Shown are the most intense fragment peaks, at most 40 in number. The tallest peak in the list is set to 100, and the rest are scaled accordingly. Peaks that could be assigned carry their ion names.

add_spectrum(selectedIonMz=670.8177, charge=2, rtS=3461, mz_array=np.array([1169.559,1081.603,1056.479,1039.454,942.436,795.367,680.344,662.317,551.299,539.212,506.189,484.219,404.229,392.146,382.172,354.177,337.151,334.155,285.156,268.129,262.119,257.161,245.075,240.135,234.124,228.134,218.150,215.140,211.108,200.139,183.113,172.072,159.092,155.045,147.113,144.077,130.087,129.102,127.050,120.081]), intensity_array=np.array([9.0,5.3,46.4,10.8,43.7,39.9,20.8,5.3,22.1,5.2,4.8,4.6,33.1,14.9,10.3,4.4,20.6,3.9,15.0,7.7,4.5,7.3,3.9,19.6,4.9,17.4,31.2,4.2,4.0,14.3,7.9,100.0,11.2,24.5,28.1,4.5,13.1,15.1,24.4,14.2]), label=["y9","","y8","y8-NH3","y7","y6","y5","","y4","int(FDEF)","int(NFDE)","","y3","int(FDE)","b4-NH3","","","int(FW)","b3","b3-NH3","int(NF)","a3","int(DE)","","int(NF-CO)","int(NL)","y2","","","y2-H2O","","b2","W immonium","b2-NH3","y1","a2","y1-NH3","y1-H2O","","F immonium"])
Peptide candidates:
1. GNLNFDEFWAK - confident
PTMs: none | Chemical formula: C63H85N15O18 | Calculated mass: 1339.6197 Da | Mass error: +0.9 ppm | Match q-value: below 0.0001 | Taxon: Photorhabdus laumondii | Precursor neutral mass: 1339.621 Da

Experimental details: The biological material was derived from Photorhabdus laumondii. Protease used: trypsin. The peptides were measured on Q Exactive.